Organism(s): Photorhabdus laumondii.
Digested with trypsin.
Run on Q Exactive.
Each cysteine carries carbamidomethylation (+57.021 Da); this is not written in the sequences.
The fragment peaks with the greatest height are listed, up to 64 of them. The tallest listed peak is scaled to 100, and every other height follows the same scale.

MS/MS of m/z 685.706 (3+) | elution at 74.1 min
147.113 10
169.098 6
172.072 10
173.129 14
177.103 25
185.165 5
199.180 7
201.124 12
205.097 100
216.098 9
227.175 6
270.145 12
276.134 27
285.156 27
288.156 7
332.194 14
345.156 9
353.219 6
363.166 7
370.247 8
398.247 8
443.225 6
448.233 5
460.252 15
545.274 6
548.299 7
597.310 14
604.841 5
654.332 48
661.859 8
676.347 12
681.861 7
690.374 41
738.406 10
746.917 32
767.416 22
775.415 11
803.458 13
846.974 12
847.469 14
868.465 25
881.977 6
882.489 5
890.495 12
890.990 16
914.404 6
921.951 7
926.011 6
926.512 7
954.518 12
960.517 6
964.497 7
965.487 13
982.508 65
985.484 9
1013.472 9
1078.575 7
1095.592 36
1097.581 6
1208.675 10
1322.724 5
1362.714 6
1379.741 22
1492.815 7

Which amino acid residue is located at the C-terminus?
It is lysine (K).

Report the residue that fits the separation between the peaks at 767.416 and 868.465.
The spacing comes out at 101.049. That corresponds to threonine (T), residue mass 101.048.

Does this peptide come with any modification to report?
None to report.

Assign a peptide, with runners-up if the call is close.
FGASSLLGNLLNTLGHQGQK 99%

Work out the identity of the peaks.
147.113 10 y1
169.098 6 ?
172.072 10 internal-GN
173.129 14 internal-SL-CO
177.103 25 a2
185.165 5 ?
199.180 7 internal-LL-CO
201.124 12 internal-SL
205.097 100 b2
216.098 9 internal-NT
227.175 6 internal-LL
270.145 12 internal-SSL-H2O
276.134 27 b3
285.156 27 internal-LGN
288.156 7 internal-SSL
332.194 14 y3
345.156 9 b4-H2O
353.219 6 ?
363.166 7 b4
370.247 8 ?
398.247 8 ?
443.225 6 y4-NH3
448.233 5 ?
460.252 15 y4
545.274 6 b6-H2O
548.299 7 y10 2+
597.310 14 y5
604.841 5 y11 2+
654.332 48 y6
661.859 8 y12 2+
676.347 12 ?
681.861 7 y13-NH3 2+
690.374 41 y13 2+
738.406 10 y14-NH3 2+
746.917 32 y14 2+
767.416 22 y7
775.415 11 ?
803.458 13 y15 2+
846.974 12 y16 2+
847.469 14 y16 2+ 13C
868.465 25 y8
881.977 6 ?
882.489 5 ?
890.495 12 y17 2+
890.990 16 y17 2+ 13C
914.404 6 ?
921.951 7 ?
926.011 6 y18 2+
926.512 7 y18 2+ 13C
954.518 12 y19 2+
960.517 6 b10
964.497 7 y9-H2O
965.487 13 y9-NH3
982.508 65 y9
985.484 9 ?
1013.472 9 ?
1078.575 7 y10-NH3
1095.592 36 y10
1097.581 6 ?
1208.675 10 y11
1322.724 5 y12
1362.714 6 y13-NH3
1379.741 22 y13
1492.815 7 y14

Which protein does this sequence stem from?
Deoxyribose-phosphate aldolase (deoC, Q7N932), residues 235 to 254.

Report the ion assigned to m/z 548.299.
m/z 548.299 is due to y10 2+, that is, the last 10 residues (LNTLGHQGQK), charge 2+.

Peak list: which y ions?
y1, y3, y4, y5, y6, y7, y8, y9, y10, y11, y12, y13, y14, y15, y16, y17, y18 and y19.

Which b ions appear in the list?
b2, b3, b4 and b10.